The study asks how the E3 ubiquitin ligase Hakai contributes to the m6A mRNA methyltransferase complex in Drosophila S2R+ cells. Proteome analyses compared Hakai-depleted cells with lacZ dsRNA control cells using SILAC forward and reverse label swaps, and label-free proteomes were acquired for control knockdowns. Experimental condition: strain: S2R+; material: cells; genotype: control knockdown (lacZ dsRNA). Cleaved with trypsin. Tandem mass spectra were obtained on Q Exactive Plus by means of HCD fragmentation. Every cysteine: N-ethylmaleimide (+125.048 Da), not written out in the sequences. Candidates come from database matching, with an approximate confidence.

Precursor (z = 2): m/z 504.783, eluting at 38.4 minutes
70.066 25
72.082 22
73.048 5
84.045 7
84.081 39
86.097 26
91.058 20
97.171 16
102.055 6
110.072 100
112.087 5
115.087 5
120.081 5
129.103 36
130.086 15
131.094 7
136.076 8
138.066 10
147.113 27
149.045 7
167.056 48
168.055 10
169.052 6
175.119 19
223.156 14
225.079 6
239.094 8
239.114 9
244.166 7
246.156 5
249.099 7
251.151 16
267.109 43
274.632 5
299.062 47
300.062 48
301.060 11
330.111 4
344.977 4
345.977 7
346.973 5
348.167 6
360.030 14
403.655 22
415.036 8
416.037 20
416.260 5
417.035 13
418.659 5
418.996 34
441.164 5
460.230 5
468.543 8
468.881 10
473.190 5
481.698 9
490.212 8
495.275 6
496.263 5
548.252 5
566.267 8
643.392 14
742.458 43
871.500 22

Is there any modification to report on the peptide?
Yes, it bears deamidation on Q2.

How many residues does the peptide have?
A total of 9 residues.

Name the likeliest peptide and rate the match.
#1 HQ(deam)VQVAVAR (near certain, 99%)

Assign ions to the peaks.
y_1 +R at 175.12, y_2 +A at 246.16, y_4 +AV at 416.26, y_6 +QV at 643.39, y_7 +V at 742.46, y_8 +Q(deam) at 871.50, b_2 +HQ(deam) at 267.11, b_2-H2O at 249.10, b_3-H2O at 348.17, a_2 at 239.11, immonium V at 72.08, immonium Q-NH3 at 84.05, immonium H at 110.07, immonium R-NH3 at 112.09

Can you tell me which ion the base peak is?
Identity of m/z 110.072: immonium H - the immonium ion of histidine.

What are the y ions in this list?
y1, y2, y4, y6, y7 and y8.